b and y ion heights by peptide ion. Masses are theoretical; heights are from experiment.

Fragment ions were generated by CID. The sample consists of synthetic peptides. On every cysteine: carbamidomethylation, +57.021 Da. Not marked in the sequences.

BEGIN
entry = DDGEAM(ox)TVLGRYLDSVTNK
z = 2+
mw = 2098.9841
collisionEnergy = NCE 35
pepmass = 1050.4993
|M/Z|Height|Annotation|
|:---|:---|:---|
|362.20|10|y3|
|548.30|65|y5|
|663.33|8|y6|
|719.34|2|b13^2|
|776.41|5|y7|
|806.92|5|y14^2|
|835.31|5|b8|
|842.44|12|y15^2|
|906.96|2|y16^2|
|920.43|8|b17^2|
|935.47|100|y17^2|
|939.48|10|y8|
|948.40|8|b9|
|977.45|12|b18^2|
|992.99|48|y18^2|
|1005.42|8|b10|
|1095.58|5|y9|
|1152.60|18|y10|
|1161.52|8|b11|
|1265.68|15|y11|
|1324.58|5|b12|
|1364.75|5|y12|
|1437.67|18|b13|
|1465.80|8|y13|
|1552.69|62|b14|
|1639.73|2|b15|
|1738.80|15|b16|
|1839.84|5|b17|
END

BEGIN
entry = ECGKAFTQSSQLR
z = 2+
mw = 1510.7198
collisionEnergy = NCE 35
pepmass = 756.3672
|M/Z|Height|Annotation|
|:---|:---|:---|
|288.20|4|y2|
|290.08|3|b2|
|347.10|3|b3|
|416.26|4|y3|
|475.20|5|b4|
|503.29|13|y4|
|505.22|1|b9^2|
|546.23|11|b5|
|583.32|12|y10^2|
|590.33|29|y5|
|611.83|33|y11^2|
|612.77|2|b11^2|
|669.31|2|b12^2|
|691.85|52|y12^2|
|693.30|17|b6|
|718.38|29|y6|
|794.35|3|b7|
|819.43|65|y7|
|922.41|4|b8|
|966.50|82|y8|
|1009.44|2|b9|
|1037.54|100|y9|
|1096.47|1|b10|
|1165.63|3|y10|
|1222.65|10|y11|
|1224.53|2|b11|
|1337.62|3|b12|
|1382.68|2|y12|
END

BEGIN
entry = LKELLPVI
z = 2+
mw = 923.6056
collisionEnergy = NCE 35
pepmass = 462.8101
|M/Z|Height|Annotation|
|:---|:---|:---|
|132.10|2|y1|
|231.17|2|y2|
|242.19|4|b2|
|242.66|3|b4^2|
|328.22|100|y3|
|347.73|9|b6^2|
|397.26|24|b7^2|
|406.27|9|y7^2|
|441.31|53|y4|
|484.31|24|b4|
|597.40|98|b5|
|683.43|10|y6|
|694.45|3|b6|
|793.52|38|b7|
|811.53|1|y7|
END

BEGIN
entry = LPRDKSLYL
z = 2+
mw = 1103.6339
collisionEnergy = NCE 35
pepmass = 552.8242
|M/Z|Height|Annotation|
|:---|:---|:---|
|295.17|18|y2|
|349.20|2|b6^2|
|367.25|1|b3|
|405.75|7|b7^2|
|408.25|1|y3|
|447.76|2|y7^2|
|482.27|6|b4|
|487.28|100|b8^2|
|495.28|3|y4|
|496.28|36|y8^2|
|610.37|7|b5|
|623.38|1|y5|
|697.40|4|b6|
|738.40|2|y6|
|810.48|23|b7|
|894.50|1|y7|
|973.55|2|b8|
END

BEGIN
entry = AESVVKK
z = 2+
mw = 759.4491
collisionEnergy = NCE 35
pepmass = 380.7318
|M/Z|Height|Annotation|
|:---|:---|:---|
|147.11|9|y1|
|201.09|35|b2|
|275.21|5|y2|
|280.69|9|y5^2|
|288.12|6|b3|
|345.21|8|y6^2|
|374.28|40|y3|
|387.19|2|b4|
|473.34|9|y4|
|486.26|9|b5|
|560.38|100|y5|
|614.35|2|b6|
|689.42|4|y6|
END

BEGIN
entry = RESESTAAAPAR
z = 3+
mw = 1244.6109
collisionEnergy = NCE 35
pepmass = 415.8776
|M/Z|Height|Annotation|
|:---|:---|:---|
|172.11|4|y3^2|
|175.12|7|y1|
|187.10|1|b3^2|
|207.63|3|y4^2|
|243.15|10|y5^2|
|246.16|1|y2|
|251.62|12|b4^2|
|278.66|19|y6^2|
|286.15|3|b2|
|295.13|3|b5^2|
|329.19|7|y7^2|
|343.21|46|y3|
|345.66|7|b6^2|
|373.18|18|b3|
|381.17|39|b7^2|
|437.22|3|y9^2|
|452.21|52|b9^2|
|480.74|3|y10^2|
|485.28|100|y5|
|500.74|15|b10^2|
|502.23|22|b4|
|536.26|6|b11^2|
|545.26|6|y11^2|
|556.32|7|y6|
|589.26|4|b5|
|690.31|9|b6|
|761.34|12|b7|
|832.38|1|b8|
END

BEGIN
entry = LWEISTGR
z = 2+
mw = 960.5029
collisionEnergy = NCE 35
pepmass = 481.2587
|M/Z|Height|Annotation|
|:---|:---|:---|
|232.14|2|y2|
|300.17|58|b2|
|333.19|7|y3|
|420.22|29|y4|
|424.72|6|y7^2|
|429.21|24|b3|
|533.30|35|y5|
|542.30|11|b4|
|629.33|2|b5|
|662.35|100|y6|
|848.43|3|y7|
END

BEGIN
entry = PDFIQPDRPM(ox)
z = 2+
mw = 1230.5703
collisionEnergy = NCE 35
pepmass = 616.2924
|M/Z|Height|Annotation|
|:---|:---|:---|
|213.09|6|b2|
|263.11|7|y2|
|360.16|22|b3|
|419.21|7|y3|
|473.24|14|b4|
|485.24|2|b8^2|
|510.25|3|y8^2|
|533.77|2|b9^2|
|534.23|5|y4|
|567.77|9|y9^2|
|601.30|25|b5|
|631.29|100|y5|
|759.35|33|y6|
|813.38|5|b7|
|872.43|10|y7|
|969.48|8|b8|
|1019.50|6|y8|
|1066.53|1|b9|
|1134.52|2|y9|
END

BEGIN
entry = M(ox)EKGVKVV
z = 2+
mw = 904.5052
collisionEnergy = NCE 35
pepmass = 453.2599
|M/Z|Height|Annotation|
|:---|:---|:---|
|217.15|13|y2|
|277.09|4|b2|
|315.22|1|y6^2|
|345.25|15|y3|
|379.74|2|y7^2|
|394.72|100|b7^2|
|405.18|3|b3|
|444.32|23|y4|
|501.34|6|y5|
|561.27|13|b5|
|629.43|5|y6|
|689.37|29|b6|
|758.48|2|y7|
|788.43|2|b7|
END

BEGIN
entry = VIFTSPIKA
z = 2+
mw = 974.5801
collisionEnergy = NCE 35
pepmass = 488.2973
|M/Z|Height|Annotation|
|:---|:---|:---|
|213.16|29|b2|
|214.65|2|y4^2|
|218.15|3|y2|
|360.23|5|b3|
|382.22|6|y7^2|
|428.29|7|y4|
|438.76|1|y8^2|
|443.77|4|b8^2|
|461.28|7|b4|
|515.32|8|y5|
|548.31|3|b5|
|616.37|14|y6|
|758.44|8|b7|
|763.43|100|y7|
|876.52|2|y8|
|886.54|1|b8|
END

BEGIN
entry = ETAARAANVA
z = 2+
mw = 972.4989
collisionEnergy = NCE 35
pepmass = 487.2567
|M/Z|Height|Annotation|
|:---|:---|:---|
|231.10|7|b2|
|302.13|7|b3|
|336.69|8|y7^2|
|372.21|15|y8^2|
|373.17|11|b4|
|374.20|2|y4|
|445.24|3|y5|
|601.34|100|y6|
|672.38|23|y7|
|743.42|23|y8|
|785.39|5|b8|
END

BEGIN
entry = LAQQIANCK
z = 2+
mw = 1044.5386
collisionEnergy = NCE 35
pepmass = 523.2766
|M/Z|Height|Annotation|
|:---|:---|:---|
|185.13|7|b2|
|307.14|20|y2|
|313.19|14|b3|
|421.19|74|y3|
|431.22|63|y7^2|
|441.25|20|b4|
|466.73|10|y8^2|
|492.22|100|y4|
|554.33|39|b5|
|605.31|40|y5|
|625.37|41|b6|
|733.37|48|y6|
|739.41|9|b7|
|861.42|21|y7|
|899.44|4|b8|
|932.46|5|y8|
END